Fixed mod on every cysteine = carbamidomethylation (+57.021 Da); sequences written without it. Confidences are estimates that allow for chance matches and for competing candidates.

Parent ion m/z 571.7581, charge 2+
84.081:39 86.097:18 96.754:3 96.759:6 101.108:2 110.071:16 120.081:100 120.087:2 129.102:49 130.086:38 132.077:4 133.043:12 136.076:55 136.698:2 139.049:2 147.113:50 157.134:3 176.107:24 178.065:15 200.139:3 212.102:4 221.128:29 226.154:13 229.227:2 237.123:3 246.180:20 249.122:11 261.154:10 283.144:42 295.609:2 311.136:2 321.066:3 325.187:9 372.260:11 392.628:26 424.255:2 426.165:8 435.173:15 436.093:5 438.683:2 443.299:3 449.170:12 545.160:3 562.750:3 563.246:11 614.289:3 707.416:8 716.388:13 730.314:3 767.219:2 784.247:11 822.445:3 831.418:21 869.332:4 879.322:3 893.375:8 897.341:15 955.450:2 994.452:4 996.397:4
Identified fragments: 147.113 (y1 +K) | 246.180 (y2 +V) | 707.416 (y6) | 822.445 (y7 +D) | 321.066 (b2 +CC) | 436.093 (b3 +D) | 784.247 (b6 +HPN) | 392.628 (b6^2+) | 897.341 (b7 +I) | 449.170 (b7^2+) | 996.397 (b8 +V) | 129.102 (y1-H2O) | 130.086 (y1-NH3) | 767.219 (b6-NH3) | 879.322 (b7-H2O) | 133.043 (a1) | 869.332 (a7) | 562.750 (precursor-H2O^2+) | 563.246 (precursor-NH3^2+) | 325.187 (internal PNI) | 424.255 (internal PNIV) | 84.081 (imm(K-NH3)) | 86.097 (imm(L/I)) | 101.108 (imm(K)) | 110.071 (imm(H))
Possible peptides: {"CCDHPNIVK": "99%"}
Calculated mass: 1141.5008 Da
Error: +0.7 ppm
Bond coverage: 5 of 8
Measured neutral mass: 1141.502 Da
Order taken from the database: H4-N6
Likely co-fragmented peptide: FYDSGEAPKK [z=2] - 311.136 (b2) | 372.260 (y3) | 426.165 (b3) | 443.299 (y4) | 716.388 (y7) | 831.418 (y8)

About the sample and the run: The sample comes from Trichoplax sp. H2. Recorded for this sample: material: whole animals. Peptides were produced with trypsin as the protease. Instrument: Q Exactive; fragmentation: HCD.